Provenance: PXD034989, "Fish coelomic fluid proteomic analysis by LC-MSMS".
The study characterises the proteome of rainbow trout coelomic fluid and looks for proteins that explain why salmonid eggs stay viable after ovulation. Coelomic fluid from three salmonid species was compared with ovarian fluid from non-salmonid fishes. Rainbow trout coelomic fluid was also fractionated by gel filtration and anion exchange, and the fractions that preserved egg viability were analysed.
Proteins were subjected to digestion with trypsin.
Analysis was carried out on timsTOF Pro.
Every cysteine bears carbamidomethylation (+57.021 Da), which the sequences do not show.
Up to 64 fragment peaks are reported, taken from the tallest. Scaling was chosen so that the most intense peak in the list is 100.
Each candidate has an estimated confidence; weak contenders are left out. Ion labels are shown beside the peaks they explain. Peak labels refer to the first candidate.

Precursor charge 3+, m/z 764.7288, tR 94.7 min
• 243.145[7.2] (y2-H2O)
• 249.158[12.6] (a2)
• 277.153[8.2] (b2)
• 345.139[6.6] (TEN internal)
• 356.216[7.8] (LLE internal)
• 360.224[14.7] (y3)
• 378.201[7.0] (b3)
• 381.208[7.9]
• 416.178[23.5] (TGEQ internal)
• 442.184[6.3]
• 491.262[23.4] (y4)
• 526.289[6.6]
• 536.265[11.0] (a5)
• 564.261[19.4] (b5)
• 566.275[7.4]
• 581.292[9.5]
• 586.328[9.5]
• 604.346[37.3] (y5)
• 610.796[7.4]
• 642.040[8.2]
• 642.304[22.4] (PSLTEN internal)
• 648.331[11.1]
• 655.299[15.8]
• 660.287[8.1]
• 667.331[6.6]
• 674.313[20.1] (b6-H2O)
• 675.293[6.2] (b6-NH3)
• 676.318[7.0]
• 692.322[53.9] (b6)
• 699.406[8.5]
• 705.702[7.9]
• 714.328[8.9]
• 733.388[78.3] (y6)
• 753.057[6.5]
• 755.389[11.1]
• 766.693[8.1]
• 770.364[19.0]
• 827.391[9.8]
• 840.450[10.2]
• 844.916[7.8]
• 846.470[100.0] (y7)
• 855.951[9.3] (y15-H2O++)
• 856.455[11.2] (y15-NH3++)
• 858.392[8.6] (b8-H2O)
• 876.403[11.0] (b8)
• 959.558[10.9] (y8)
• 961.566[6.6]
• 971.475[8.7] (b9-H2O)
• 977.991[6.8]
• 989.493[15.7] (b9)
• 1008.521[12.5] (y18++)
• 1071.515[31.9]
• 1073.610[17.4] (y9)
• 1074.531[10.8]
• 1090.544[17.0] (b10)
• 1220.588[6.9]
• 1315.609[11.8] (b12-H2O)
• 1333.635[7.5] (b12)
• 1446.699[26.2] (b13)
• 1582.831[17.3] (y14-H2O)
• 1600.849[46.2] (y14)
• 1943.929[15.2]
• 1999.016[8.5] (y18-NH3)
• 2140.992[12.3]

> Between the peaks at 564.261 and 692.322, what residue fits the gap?
The peaks are 128.061 apart, matching glutamine (Q) with residue mass 128.059.

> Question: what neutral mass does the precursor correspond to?
Using (m/z − 1.00728) × 3, the mass is 2291.165 Da.

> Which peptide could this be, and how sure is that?
- YLTGEQPSLTENLLELMVNK [near certain, 99%]